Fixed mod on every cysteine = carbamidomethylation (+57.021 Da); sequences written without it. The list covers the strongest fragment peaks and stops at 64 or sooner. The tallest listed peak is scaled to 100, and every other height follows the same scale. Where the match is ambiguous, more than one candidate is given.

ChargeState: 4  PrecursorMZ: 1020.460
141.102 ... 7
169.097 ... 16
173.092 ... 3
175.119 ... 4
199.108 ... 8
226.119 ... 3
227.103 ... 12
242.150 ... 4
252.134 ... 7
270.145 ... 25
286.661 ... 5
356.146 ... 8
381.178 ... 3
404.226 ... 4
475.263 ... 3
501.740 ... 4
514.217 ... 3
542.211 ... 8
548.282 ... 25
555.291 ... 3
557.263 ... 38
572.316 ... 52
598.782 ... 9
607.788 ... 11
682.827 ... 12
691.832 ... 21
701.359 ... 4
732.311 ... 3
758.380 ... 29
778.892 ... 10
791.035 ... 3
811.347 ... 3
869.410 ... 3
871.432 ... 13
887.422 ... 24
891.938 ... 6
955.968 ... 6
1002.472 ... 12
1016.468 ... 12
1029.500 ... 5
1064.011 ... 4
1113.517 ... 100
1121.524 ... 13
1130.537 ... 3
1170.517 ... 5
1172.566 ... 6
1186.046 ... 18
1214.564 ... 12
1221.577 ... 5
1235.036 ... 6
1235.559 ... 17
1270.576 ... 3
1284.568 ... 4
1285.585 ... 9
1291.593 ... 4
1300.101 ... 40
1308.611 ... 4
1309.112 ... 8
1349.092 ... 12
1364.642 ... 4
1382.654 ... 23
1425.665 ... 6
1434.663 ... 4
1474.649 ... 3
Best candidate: RYVEPPEMIGPMRPEQFS(ph)DEVEPATPEEGEPATQR, 0.99
Formula: C172H265N46O63PS2
Theoretical neutral mass: 4077.8126 Da
Share of listed intensity explained: 88%
Measured neutral mass: 4077.811 Da
Residues whose order the peaks leave open: R1-E4, P5-E7, I9-R13, P14-E15, S18-D19, P23-A24, T33-Q34
Assigned peaks:
internal PA-CO: 141.102
internal PA: 169.097
internal AT: 173.092
y1: 175.119
internal TP: 199.108
internal EP: 227.103
internal PAT-H2O: 252.134
internal PAT: 270.145
y5^2+: 286.661
internal PEE: 356.146
y3: 404.226
y4: 475.263
b8^2+: 501.740
internal PEEGE: 542.211
b4: 548.282
y5-NH3: 555.291
y10^2+: 557.263
y5: 572.316
y11-H2O^2+: 598.782
y11^2+: 607.788
y13-H2O^2+: 682.827
y13^2+: 691.832
y6: 701.359
y7: 758.380
b13^2+: 778.892
y8-H2O: 869.410
b7: 871.432
y8: 887.422
b15^2+: 891.938
b16^2+: 955.968
b8: 1002.472
y9: 1016.468
b17^2+: 1029.500
b18-H3PO4^2+: 1064.011
y10: 1113.517
b19-H3PO4^2+: 1121.524
b19^2+: 1170.517
b20-H3PO4^2+: 1186.046
y11: 1214.564
b20^2+: 1235.036
b21^2+: 1284.568
b22-H3PO4^2+: 1300.101
b22^2+: 1349.092
y13-H2O: 1364.642
y13: 1382.654
b25-H3PO4^2+: 1434.663
b25-H2O^2+: 1474.649

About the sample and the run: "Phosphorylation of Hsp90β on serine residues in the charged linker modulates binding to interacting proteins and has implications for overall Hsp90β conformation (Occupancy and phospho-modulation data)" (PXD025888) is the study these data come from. The sample comes from Homo sapiens. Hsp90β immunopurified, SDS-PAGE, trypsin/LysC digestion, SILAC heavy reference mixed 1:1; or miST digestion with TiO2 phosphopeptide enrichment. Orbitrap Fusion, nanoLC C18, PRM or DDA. Run on Orbitrap Fusion.